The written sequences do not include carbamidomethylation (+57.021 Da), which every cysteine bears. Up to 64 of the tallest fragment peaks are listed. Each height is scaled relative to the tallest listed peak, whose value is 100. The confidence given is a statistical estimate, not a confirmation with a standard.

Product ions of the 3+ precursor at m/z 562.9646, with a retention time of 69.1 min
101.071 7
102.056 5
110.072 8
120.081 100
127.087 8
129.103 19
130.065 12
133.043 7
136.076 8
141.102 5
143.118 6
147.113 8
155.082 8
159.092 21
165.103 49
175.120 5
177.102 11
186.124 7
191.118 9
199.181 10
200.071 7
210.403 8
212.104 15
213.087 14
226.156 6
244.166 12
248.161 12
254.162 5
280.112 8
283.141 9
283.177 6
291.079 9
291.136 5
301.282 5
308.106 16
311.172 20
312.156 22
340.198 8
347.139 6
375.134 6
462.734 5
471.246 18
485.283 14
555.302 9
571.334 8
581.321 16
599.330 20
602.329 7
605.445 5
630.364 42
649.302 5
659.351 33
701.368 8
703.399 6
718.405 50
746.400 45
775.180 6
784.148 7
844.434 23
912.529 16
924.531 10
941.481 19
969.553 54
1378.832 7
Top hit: RPFPTFPGQGPFNPK
Confidence in the match: 0.99
Mods: none; Calculated monoisotopic mass: 1685.8678 Da; Explained intensity: 44%; Observed mass: 1685.872 Da; Residues the ladder does not order: R1-P2, F3-T5, G8-Q9, P11-N13
Interpreted peaks:
147.113  y1+
244.166  y2+
602.329  y5+
659.351  y6+
844.434  y8+
941.481  y9+
471.246  y9++
254.162  b2+
599.330  b5+
746.400  b6+
129.103  y1-H2O+
226.156  y2-H2O+
340.198  y3-H2O+
462.734  y9-NH3++
581.321  b5-H2O+
571.334  a5+
718.405  a6+
283.141  PGQ internal
101.071  imm Q
120.081  imm F

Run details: Sample organism: Apis mellifera. Conditions of this sample: material: crude venom. Digest: trypsin. The instrument in this experiment was Q Exactive HF-X.